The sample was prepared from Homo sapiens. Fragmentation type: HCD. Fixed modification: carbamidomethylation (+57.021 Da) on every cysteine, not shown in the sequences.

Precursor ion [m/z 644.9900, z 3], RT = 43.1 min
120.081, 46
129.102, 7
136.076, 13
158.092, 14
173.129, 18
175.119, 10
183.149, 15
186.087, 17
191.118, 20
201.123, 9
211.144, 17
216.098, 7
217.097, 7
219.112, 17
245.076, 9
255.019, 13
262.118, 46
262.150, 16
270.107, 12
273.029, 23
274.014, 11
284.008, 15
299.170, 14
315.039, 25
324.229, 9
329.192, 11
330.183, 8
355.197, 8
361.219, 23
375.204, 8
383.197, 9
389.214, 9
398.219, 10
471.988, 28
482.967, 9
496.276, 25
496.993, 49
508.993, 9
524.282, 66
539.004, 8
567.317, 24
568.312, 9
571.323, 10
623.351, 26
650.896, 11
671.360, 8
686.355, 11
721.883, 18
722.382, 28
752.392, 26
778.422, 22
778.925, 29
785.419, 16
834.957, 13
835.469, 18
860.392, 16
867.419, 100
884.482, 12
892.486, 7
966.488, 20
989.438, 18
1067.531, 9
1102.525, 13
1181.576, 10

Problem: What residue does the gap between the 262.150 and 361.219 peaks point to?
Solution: The peaks are 99.069 apart, matching valine (V) with residue mass 99.068.

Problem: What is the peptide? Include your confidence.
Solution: GDPLLAGQNTVDEVYVSR (fairly high)

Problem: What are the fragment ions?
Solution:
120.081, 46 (unassigned)
129.102, 7 (unassigned)
136.076, 13 (Imm-Y)
158.092, 14 (y1-17)
173.129, 18 (unassigned)
175.119, 10 (y1)
183.149, 15 (unassigned)
186.087, 17 (unassigned)
191.118, 20 (unassigned)
201.123, 9 (unassigned)
211.144, 17 (unassigned)
216.098, 7 (unassigned)
217.097, 7 (unassigned)
219.112, 17 (unassigned)
245.076, 9 (unassigned)
255.019, 13 (unassigned)
262.118, 46 (unassigned)
262.150, 16 (y2)
270.107, 12 (b3)
273.029, 23 (unassigned)
274.014, 11 (unassigned)
284.008, 15 (unassigned)
299.170, 14 (unassigned)
315.039, 25 (unassigned)
324.229, 9 (internal PLL)
329.192, 11 (unassigned)
330.183, 8 (unassigned)
355.197, 8 (unassigned)
361.219, 23 (y3)
375.204, 8 (unassigned)
383.197, 9 (unassigned)
389.214, 9 (unassigned)
398.219, 10 (unassigned)
471.988, 28 (unassigned)
482.967, 9 (unassigned)
496.276, 25 (b5)
496.993, 49 (unassigned)
508.993, 9 (unassigned)
524.282, 66 (y4)
539.004, 8 (unassigned)
567.317, 24 (b6)
568.312, 9 (unassigned)
571.323, 10 (unassigned)
623.351, 26 (y5)
650.896, 11 (unassigned)
671.360, 8 (unassigned)
686.355, 11 (unassigned)
721.883, 18 (unassigned)
722.382, 28 (unassigned)
752.392, 26 (b8)
778.422, 22 (unassigned)
778.925, 29 (unassigned)
785.419, 16 (unassigned)
834.957, 13 (unassigned)
835.469, 18 (unassigned)
860.392, 16 (unassigned)
867.419, 100 (y7)
884.482, 12 (unassigned)
892.486, 7 (unassigned)
966.488, 20 (y8)
989.438, 18 (unassigned)
1067.531, 9 (y9)
1102.525, 13 (unassigned)
1181.576, 10 (b12)

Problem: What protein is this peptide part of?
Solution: Signal transducer and activator of transcription 2 (STAT2, P52630), residues 819 to 836.

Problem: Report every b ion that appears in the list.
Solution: b3, b5, b6, b8 and b12.